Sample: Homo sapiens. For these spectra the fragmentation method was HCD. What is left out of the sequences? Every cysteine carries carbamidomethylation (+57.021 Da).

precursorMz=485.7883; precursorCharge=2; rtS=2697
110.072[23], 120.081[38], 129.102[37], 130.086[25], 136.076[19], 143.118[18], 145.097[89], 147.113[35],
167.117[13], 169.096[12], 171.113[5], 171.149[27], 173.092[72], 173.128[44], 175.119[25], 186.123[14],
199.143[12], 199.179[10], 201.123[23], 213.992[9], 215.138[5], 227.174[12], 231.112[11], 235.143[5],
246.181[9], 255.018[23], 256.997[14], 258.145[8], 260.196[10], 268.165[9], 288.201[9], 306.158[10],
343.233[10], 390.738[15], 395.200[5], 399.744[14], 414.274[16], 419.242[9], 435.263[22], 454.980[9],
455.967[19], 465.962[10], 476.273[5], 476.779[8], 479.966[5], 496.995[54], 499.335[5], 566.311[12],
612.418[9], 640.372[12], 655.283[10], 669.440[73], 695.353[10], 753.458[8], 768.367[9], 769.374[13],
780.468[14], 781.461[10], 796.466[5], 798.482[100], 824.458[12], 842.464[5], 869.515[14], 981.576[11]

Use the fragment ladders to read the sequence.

In neutral form, the 2+ precursor at m/z 485.7883 has a mass of 969.562 Da.

y-ion series, C-terminus onward, starting at 19.018 (water plus a proton):
y1 147.113: +128.095 = K
y2 246.181: +99.068 = V
y3 343.233: +97.052 = P
y4 499.335: +156.102 = R
y5 612.418: +113.083 = L/I
y6 669.440: +57.022 = G
y7 798.482: +129.042 = E
y8 869.515: +71.033 = A
MH+ minus the last y ion: 101.05 = T

b ions: N-terminus first, starting mass one proton (1.007):
b2 173.092: +172.085 = a gap (could be A + T, in either order)
b? 824.458: +651.366 = a gap (residues unknown)
Difference between MH+ less water and the last b ion: 128.10 = K

The matched peptide is TAEGLRPVK, calculated mass 969.561 Da. Caveat: nothing in these steps tells L from I.

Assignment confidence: firm
Ion assignments:
129.102  y1-H2O
130.086  y1-NH3
143.118  int(GL-CO)
145.097  a2
147.113  y1
171.113  int(GL)
173.092  b2
246.181  y2
306.158  b6-NH3^2
343.233  y3
390.738  y7-H2O^2
399.744  y7^2
435.263  y8^2
476.779  parent-H2O^2
499.335  y4
612.418  y5
669.440  y6
780.468  y7-H2O
781.461  y7-NH3
796.466  a8
798.482  y7
824.458  b8
869.515  y8